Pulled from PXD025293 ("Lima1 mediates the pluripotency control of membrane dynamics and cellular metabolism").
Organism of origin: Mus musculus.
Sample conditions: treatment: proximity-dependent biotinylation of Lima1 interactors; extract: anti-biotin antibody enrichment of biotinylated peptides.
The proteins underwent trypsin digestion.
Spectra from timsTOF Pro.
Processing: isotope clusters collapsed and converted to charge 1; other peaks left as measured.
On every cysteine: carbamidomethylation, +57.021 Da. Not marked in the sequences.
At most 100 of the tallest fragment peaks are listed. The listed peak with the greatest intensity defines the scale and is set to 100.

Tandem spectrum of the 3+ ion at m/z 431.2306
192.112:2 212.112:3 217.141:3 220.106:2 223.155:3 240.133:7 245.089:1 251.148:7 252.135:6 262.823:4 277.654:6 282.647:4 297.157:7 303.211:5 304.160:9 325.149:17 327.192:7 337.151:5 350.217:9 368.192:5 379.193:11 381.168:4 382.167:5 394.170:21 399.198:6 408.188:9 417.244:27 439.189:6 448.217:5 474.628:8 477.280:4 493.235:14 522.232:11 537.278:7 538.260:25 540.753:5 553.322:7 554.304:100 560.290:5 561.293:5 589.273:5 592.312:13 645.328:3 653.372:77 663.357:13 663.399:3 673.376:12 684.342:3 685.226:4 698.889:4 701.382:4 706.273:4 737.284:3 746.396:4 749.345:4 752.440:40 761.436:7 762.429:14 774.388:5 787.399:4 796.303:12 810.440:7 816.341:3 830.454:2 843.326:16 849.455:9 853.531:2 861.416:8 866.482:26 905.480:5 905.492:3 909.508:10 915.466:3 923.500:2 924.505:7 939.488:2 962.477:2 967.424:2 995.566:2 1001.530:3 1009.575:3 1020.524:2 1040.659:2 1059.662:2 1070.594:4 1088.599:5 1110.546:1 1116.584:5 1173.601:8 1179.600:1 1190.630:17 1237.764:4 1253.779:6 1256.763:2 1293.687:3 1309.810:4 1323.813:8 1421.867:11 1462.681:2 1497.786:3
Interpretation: unassigned
Observed mass: 1290.670 Da